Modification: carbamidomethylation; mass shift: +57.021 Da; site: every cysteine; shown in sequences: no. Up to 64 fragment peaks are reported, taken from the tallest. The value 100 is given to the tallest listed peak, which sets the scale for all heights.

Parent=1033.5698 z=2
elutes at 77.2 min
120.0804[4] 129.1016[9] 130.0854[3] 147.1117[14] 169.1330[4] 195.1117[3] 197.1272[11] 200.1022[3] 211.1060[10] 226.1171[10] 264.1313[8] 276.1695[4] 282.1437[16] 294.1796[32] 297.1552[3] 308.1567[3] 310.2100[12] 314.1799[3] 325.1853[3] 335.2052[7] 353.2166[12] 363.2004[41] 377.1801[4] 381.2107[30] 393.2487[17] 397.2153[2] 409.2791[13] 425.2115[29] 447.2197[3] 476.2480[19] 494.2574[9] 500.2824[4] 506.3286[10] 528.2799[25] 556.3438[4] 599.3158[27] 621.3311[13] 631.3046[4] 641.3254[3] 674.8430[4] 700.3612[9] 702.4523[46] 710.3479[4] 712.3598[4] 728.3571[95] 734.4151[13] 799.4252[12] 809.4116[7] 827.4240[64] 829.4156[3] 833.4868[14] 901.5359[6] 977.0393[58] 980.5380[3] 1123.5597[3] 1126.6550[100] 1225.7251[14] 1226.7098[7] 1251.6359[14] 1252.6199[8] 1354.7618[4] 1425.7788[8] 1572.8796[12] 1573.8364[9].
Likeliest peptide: [Acetyl]-APPSVFAEVPQAQPVLVFK (confidence 99%)
Chemical formula: C99H152N22O26
Explained intensity: 60%
Backbone bonds with an ion: 14 of 18
Source protein: Aspartate aminotransferase, cytoplasmic (GOT1, P17174)
Organism: Homo sapiens
Interpreted peaks: y1 (147.1117), y2 (294.1796), y3 (393.2487), y4 (506.3286), y6 (702.4523), y8 (901.5359), y10 (1126.6550), y11 (1225.7251), y12 (1354.7618), y14 (1572.8796), y18^2+ (977.0393), b2 (211.1060), b3 (308.1567), b5 (494.2574), b6 (641.3254), b7 (712.3598), y1-18 (129.1016), y1-17 (130.0854), y2-18 (276.1695), b4-18 (377.1801), b5-18 (476.2480), PPS-18 internal (264.1313), PPS internal (282.1437), PQA internal (297.1552), PVL internal (310.2100), VPQ internal (325.1853), PPSV internal (381.2107), PVLV internal (409.2791), PQAQ internal (425.2115), VFAE internal (447.2197), PPSVF internal (528.2799), PVLVF internal (556.3438), PPSVFA internal (599.3158), PQAQPV internal (621.3311), PSVFAE internal (631.3046), immonium F (120.0804)

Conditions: In terms of species, the sample is from Homo sapiens. Protease used: trypsin. The fragments were produced by HCD.